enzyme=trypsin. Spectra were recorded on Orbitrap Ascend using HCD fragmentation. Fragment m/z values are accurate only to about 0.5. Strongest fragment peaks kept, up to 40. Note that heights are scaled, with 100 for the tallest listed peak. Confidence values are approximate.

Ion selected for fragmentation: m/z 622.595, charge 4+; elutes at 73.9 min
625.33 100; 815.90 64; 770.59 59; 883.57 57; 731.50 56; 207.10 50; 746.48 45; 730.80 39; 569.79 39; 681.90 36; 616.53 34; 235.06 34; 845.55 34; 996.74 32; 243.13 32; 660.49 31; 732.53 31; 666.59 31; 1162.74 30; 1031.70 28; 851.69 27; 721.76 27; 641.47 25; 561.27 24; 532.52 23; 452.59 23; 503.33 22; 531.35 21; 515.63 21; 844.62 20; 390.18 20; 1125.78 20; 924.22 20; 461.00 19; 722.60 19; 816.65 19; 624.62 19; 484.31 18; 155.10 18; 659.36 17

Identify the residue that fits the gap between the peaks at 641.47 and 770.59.
A gap of 129.12 fits glutamate (E), residue mass 129.04.

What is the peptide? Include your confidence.
K(+8)PLHYAADC(cam)GQLEILEFLLLK(+8)
Confidence in the match: 99%

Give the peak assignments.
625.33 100 b11++; 815.90 64 ?; 770.59 59 y6+; 883.57 57 y7+; 731.50 56 ?; 207.10 50 ?; 746.48 45 b13++; 730.80 39 ?; 569.79 39 ?; 681.90 36 b12++; 616.53 34 b16+++ or b11-H2O++; 235.06 34 ?; 845.55 34 ?; 996.74 32 y8+; 243.13 32 b4++; 660.49 31 ?; 732.53 31 ?; 666.59 31 ?; 1162.74 30 ?; 1031.70 28 ?; 851.69 27 ?; 721.76 27 ?; 641.47 25 y5+; 561.27 24 b10++; 532.52 23 ?; 452.59 23 b8++; 503.33 22 ?; 531.35 21 ?; 515.63 21 ?; 844.62 20 ?; 390.18 20 ?; 1125.78 20 y9+; 924.22 20 b16++; 461.00 19 ?; 722.60 19 ?; 816.65 19 ?; 624.62 19 ?; 484.31 18 b4+; 155.10 18 y1+; 659.36 17 ?

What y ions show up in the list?
y1, y5, y6, y7, y8 and y9.

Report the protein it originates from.
Myotrophin (MTPN, P58546), residues 37 to 57.